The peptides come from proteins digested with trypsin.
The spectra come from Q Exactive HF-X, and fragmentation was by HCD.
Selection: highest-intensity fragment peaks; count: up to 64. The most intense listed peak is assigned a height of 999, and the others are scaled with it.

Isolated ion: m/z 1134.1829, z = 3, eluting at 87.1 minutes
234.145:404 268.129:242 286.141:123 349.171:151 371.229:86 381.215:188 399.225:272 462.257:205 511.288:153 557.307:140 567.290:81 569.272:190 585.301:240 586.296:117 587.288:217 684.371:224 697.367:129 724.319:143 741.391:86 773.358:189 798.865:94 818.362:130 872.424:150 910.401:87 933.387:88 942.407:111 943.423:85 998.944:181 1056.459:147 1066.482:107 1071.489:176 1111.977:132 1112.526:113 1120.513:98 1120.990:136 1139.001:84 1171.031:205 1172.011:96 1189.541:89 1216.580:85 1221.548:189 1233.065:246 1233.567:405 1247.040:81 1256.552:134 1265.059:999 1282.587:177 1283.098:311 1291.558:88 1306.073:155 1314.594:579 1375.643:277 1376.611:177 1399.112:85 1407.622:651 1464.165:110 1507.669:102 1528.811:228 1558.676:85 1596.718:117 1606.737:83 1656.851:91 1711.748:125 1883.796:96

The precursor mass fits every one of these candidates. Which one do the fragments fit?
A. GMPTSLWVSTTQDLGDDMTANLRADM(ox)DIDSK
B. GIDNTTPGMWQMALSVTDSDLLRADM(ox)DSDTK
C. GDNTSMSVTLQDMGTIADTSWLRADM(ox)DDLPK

Option A. b and y ions matched: 24 for A, 1 for B and 2 for C.

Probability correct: 99%
Interpreted peaks:
y23(2+)	1265.059
y25(2+)	1407.622
y24(2+)	1314.594
y2	234.145
y24-CH4SO(2+) M+1	1283.098
int. PTSL	399.225
int. PTS-H2O	268.129
int. PTSLW	585.301
int. PTSLWV	684.371
b6	587.288
y4	462.257
y21(2+)	1171.031
b6-H2O	569.272
b7	773.358
y22(2+)	1221.548
y18(2+)	998.944
y24-CH4SO(2+)	1282.587
y29(3+)	1071.489
y24-NH3(2+)	1306.073
y3	349.171
b8	872.424
y19(2+)	1056.459
y6	724.319
y23-NH3(2+)	1256.552
y20-NH3(2+)	1111.977
y15	1711.748
int. PTS	286.141
y14	1596.718
y17(2+)	942.407
y26(2+)	1464.165
y9	1066.482
y27(2+)	1507.669
y20(2+)	1120.513
y17	1883.796
y14(2+)	798.865
y22-CH4SO(2+)	1189.541
y17-H2O(2+)	933.387
y25-NH3(2+)	1399.112
y29(2+)	1606.737